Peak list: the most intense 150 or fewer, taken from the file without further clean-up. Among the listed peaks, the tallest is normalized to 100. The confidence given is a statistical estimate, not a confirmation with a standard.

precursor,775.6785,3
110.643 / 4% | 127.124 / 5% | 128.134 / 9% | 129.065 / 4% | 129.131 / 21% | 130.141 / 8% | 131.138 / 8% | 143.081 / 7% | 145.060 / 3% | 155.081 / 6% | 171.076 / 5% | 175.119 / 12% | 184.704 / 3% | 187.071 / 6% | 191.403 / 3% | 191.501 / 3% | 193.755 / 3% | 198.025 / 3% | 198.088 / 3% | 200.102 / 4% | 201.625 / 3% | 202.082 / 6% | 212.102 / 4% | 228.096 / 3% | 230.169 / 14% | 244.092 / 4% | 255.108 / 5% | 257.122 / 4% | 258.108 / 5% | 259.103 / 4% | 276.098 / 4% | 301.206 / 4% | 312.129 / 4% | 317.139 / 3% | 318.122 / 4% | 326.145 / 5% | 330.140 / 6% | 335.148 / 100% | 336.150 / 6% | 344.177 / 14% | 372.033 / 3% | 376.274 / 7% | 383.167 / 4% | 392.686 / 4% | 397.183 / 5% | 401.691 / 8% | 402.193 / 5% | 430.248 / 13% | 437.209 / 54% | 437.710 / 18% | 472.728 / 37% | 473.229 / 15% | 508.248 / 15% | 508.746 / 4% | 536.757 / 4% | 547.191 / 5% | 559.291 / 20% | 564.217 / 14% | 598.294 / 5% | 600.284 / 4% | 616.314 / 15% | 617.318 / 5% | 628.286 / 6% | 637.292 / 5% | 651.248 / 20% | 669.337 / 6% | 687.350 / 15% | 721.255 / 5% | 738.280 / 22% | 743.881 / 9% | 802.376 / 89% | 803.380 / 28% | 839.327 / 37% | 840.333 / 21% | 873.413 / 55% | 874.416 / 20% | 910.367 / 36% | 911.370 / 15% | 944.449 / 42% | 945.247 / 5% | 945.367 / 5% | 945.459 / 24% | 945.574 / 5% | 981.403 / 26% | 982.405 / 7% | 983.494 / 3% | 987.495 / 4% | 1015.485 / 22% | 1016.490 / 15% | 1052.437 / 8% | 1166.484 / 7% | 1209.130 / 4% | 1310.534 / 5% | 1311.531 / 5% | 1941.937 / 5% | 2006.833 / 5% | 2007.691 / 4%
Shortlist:
- (tmt)-AEEGADAAAGSGGAAATSSGGDC(cam)R | 0.99
Elemental formula: C86[13C]4H146N29[15N]O40S
Calculated mass: 2324.0138 Da
Explained intensity: 72%
Backbone bonds with an ion: 19 of 23
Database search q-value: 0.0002
Protein's organism: Chlamydomonas reinhardtii
Measured neutral mass: 2324.014 Da
Annotation: 127.124 reporter, 128.134 reporter, 129.065 internal-GA, 129.131 reporter, 130.141 reporter, 131.138 reporter, 143.081 internal-AA, 145.060 internal-GS, 175.119 y1, 187.071 internal-EG, 200.102 internal-AAG, 202.082 internal-GSG, 230.169 whole tag, 244.092 internal-GAD, 257.122 internal-GGAA, 258.108 internal-EGA, 259.103 internal-GSGG, 301.206 b1, 317.139 y2-H2O, 318.122 y2-NH3, 335.148 y2, 336.150 y2 iso1, 430.248 b2, 547.191 y5-NH3, 559.291 b3, 564.217 y5, 616.314 b4, 617.318 b4 iso1, 651.248 y6, 669.337 b5-H2O, 687.350 b5, 721.255 y7-NH3, 738.280 y7, 802.376 b6, 803.380 b6 iso1, 839.327 y8, 840.333 y8 iso1, 873.413 b7, 874.416 b7 iso1, 910.367 y9, 911.370 y9 iso1, 944.449 b8, 945.459 b8 iso1, 981.403 y10, 982.405 y10 iso1, 987.495 a9, 1015.485 b9, 1016.490 b9 iso1, 1052.437 y11, 1166.484 y13, 1310.534 y15, 1311.531 y15 iso1

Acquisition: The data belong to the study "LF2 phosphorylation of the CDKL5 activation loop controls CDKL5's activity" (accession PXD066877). Sample source (organism): Chlamydomonas reinhardtii. Experimental condition: method: TMT 6-plex, Q Exactive Plus. Cleaved with trypsin. Method used for fragmentation: HCD.